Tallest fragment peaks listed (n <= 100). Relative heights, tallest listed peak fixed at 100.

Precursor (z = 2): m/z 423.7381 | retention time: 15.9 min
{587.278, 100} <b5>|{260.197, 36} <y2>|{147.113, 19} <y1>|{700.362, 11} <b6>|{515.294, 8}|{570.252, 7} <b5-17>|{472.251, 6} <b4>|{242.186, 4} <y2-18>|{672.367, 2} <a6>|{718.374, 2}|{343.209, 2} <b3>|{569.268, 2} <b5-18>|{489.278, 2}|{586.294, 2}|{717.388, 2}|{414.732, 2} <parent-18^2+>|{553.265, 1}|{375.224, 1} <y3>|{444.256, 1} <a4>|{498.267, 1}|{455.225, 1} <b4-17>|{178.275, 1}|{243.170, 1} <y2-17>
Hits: {"RSVEDLK": "99%"}
Monoisotopic mass: 845.4607 Da | Error: +1.1 ppm | Share of listed intensity explained: 91% | Cleavages seen: 4 of 6 | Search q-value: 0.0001 | Observed mass: 845.462 Da | Residues the ladder does not order: R1-V3

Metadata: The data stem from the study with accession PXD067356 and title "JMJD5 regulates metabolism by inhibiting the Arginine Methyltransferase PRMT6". Species in the dataset: Homo sapiens and Mus musculus. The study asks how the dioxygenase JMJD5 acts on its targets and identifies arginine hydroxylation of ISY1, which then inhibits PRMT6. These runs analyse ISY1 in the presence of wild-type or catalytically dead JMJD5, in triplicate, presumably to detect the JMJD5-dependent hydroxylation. Recorded for this sample: genotype: JMJD5 wild type. Protease used: trypsin. The fragmentation method was HCD, and the measurements were made on Orbitrap Fusion Lumos.